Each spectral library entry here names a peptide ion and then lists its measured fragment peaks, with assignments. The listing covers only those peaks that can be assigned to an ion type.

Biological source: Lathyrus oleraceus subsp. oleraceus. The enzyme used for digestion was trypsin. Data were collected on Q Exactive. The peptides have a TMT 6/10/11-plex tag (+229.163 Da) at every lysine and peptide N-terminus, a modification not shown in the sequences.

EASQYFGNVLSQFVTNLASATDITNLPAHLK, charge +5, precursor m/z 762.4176
- 110.071  119 "immonium H"
- 120.081  677 "immonium F"
- 136.075  470 "immonium Y"
- 216.098  333 "SQ internal"
- 230.170  228 "tag ion"
- 313.713  120 "y3++"
- 329.182  72 "LSQ internal"
- 359.213  85 "b1"
- 363.166  97 "SQF internal"
- 376.276  430 "y1"
- 397.758  83 "y5++"
- 430.251  81 "b2"
- 489.360  251 "y2"
- 517.281  82 "b3"
- 561.845  99 "y8++"
- 617.344  95 "a4"
- 626.418  283 "y3"
- 627.329  115 "b4-H2O"
- 645.340  775 "b4"
- 697.454  89 "y4"
- 726.428  70 "y11++"
- 780.408  96 "a5"
- 794.509  999 "y5"
- 808.403  679 "b5"
- 955.472  225 "b6"
- 1012.496  129 "b7"
- 1021.631  68 "y7"
- 1122.683  79 "y8"
- 1126.536  258 "b8"
- 1225.610  580 "b9"
- 1235.772  105 "y9"
Estimated confidence: firm

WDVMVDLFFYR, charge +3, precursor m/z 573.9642
- 120.081  246 "immonium F"
- 136.076  91 "immonium Y"
- 158.092  57 "y1-NH3"
- 175.119  136 "y1"
- 201.123  76 "DL-CO internal"
- 215.102  23 "DV internal"
- 229.118  48 "DL internal"
- 230.170  118 "tag ion"
- 233.164  27 "LF-CO internal"
- 261.160  34 "LF internal"
- 267.149  62 "FF-CO internal"
- 283.144  69 "FY-CO internal"
- 295.144  27 "FF internal"
- 311.139  21 "FY internal"
- 321.155  124 "y2-NH3"
- 338.182  52 "y2"
- 376.186  34 "DLF internal"
- 388.254  27 "a1"
- 416.250  65 "b1"
- 468.224  47 "y3-NH3"
- 485.251  151 "y3"
- 531.276  999 "b2"
- 602.350  108 "a3"
- 630.345  461 "b3"
- 632.317  194 "y4"
- 733.390  41 "a4"
- 745.403  169 "y5"
- 761.385  223 "b4"
- 860.430  148 "y6"
- 959.494  50 "y7"
- 975.479  116 "b6"
Estimated confidence: firm

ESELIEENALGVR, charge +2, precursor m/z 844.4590
- 175.119  579 "y1"
- 230.170  805 "tag ion"
- 314.182  129 "y3-NH3"
- 330.166  88 "SEL internal"
- 331.219  327 "a1"
- 359.212  414 "b1"
- 418.251  101 "a2"
- 444.294  89 "y4"
- 446.245  213 "b2"
- 515.331  135 "y5"
- 547.292  342 "a3"
- 575.288  857 "b3"
- 612.348  88 "y6-NH3"
- 629.373  250 "y6"
- 660.377  145 "a4"
- 688.371  999 "b4"
- 758.417  288 "y7"
- 773.461  77 "a5"
- 801.455  579 "b5"
- 887.459  190 "y8"
- 930.498  424 "b6"
- 1000.544  180 "y9"
- 1059.538  258 "b7"
- 1113.621  139 "y10"
- 1173.584  122 "b8"
- 1244.616  337 "b9"
- 1329.707  308 "y12"
- 1687.904  847 "parent"
Estimated confidence: firm